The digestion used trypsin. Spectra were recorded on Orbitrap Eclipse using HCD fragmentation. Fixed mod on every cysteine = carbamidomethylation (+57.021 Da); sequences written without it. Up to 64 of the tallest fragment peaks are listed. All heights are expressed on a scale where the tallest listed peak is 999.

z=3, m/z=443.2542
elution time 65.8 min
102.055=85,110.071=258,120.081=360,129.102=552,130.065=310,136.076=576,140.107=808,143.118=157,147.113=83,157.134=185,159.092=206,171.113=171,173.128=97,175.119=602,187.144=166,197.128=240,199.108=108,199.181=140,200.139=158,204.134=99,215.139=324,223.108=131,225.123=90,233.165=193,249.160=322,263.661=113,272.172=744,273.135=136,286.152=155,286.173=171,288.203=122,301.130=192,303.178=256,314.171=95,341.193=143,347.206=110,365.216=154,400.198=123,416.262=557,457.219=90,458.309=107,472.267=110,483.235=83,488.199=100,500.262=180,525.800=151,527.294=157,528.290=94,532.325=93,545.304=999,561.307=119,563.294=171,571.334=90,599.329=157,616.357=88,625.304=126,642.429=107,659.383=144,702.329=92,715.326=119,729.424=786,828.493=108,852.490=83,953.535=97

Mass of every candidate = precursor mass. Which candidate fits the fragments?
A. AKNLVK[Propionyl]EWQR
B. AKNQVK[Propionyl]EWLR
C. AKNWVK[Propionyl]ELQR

Best fit: C
The number of matched b and y ions is 3 for A, 3 for B and 10 for C.

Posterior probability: 0.90
Identified fragments: 102.055: Imm-E | 159.092: Imm-W | 175.119: y1 | 200.139: b2 | 286.152: y2-NH3 | 303.178: y2 | 365.216: y5²⁺ | 400.198: internal-NWV | 416.262: y3 | 472.267: a4 | 483.235: b4-NH3 | 500.262: b4 | 527.294: y4-H2O | 528.290: internal-KNWV | 545.304: y4 | 571.334: a5 | 599.329: b5 | 729.424: y5 | 828.493: y6